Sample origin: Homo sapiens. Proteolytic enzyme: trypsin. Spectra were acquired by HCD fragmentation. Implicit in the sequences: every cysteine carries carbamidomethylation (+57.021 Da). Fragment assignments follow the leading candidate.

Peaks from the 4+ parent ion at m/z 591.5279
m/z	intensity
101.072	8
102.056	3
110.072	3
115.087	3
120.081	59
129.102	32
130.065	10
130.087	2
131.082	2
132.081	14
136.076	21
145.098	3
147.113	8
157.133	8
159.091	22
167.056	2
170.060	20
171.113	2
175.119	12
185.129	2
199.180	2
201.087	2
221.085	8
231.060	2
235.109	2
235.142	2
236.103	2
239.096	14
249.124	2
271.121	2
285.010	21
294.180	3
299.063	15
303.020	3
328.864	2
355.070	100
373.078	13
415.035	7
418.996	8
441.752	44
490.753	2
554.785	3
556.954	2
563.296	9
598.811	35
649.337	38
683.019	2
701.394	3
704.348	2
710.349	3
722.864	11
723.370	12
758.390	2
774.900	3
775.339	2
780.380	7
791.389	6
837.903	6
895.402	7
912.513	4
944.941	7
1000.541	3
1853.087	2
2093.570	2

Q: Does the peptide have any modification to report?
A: No, none.

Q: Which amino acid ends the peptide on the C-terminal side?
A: Arginine (R).

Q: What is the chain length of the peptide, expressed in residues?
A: Peptide length = 18 residues.

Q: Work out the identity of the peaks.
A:
175.12,y1+ +R
441.75,y6++
563.30,y8++ +QD
598.81,y9++ +A
649.34,y10++ +T
722.86,y11++ +F
780.38,y12++ +D
837.90,y13++ +D
895.40,y14++ +D
944.94,y15++ +V
490.75,y7-NH3++
554.79,y8-NH3++
231.06,DD internal
249.12,FT internal
101.07,immonium Q
120.08,immonium F
136.08,immonium Y
159.09,immonium W
723.37,y11++ 13C

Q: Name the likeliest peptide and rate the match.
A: WCKVDDDFTAQDYRLQFR (99%)

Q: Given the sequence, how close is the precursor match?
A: We calculate m/z 591.5273, so the error is +1.0 ppm.